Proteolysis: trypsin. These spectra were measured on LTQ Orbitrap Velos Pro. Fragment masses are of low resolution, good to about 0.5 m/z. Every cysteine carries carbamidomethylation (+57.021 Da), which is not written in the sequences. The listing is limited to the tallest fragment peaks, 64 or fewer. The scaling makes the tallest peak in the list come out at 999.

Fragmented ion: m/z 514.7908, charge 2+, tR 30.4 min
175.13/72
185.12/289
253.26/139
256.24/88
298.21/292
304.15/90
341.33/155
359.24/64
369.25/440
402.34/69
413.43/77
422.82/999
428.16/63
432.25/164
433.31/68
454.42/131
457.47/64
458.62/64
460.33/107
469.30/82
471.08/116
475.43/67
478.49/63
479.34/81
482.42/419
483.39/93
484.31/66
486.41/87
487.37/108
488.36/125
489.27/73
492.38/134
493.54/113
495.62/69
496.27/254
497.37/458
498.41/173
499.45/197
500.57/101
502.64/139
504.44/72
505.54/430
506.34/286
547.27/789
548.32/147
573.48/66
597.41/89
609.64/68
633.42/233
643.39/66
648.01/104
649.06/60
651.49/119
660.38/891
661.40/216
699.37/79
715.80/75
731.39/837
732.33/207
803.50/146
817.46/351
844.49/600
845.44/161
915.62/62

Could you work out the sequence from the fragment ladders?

The precursor appears at m/z 514.7908 with charge 2+; its neutral mass is 1027.567 Da.

Reading the y ions from the C-terminus, with water plus a proton (19.018) as the start:
y1 175.13: +156.11 = R
y2 304.15: +129.02 = E
y3 432.25: +128.10 = K/Q
y4 547.27: +115.02 = D
y5 660.38: +113.11 = L/I
y6 731.39: +71.01 = A
y7 844.49: +113.10 = L/I
y8 915.62: +71.13 = A
Delta mass, final y ion to intact peptide (MH+): 112.95 = L/I

For the b series, read from the N-terminus and start from a proton (1.007):
b2 185.12: +184.11 = a gap that fits A + L/I, or P + S (order open)
b3 298.21: +113.09 = L/I
b4 369.25: +71.04 = A
b5 482.42: +113.17 = L/I
b6 597.41: +114.99 = D
Remainder from the last b ion to MH+ minus water: 413.15 = a gap (residues unknown)

The peptide matched here is LALALDQER; its mass is calculated as 1027.566 Da. The mass differences alone cannot distinguish L from I or K from Q.

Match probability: 99%
Ions assigned:
y1+ 175.13
b2+ 185.12
b3+ 298.21
y2+ 304.15
b4+ 369.25
y7++ 422.82
y3+ 432.25
b5+ 482.42
b5+ isotope 483.39
precursor-H2O++ 505.54
y4+ 547.27
y4+ isotope 548.32
b6+ 597.41
y5-NH3+ 643.39
y5+ 660.38
y5+ isotope 661.40
y6+ 731.39
y6+ isotope 732.33
y7+ 844.49
y7+ isotope 845.44
y8+ 915.62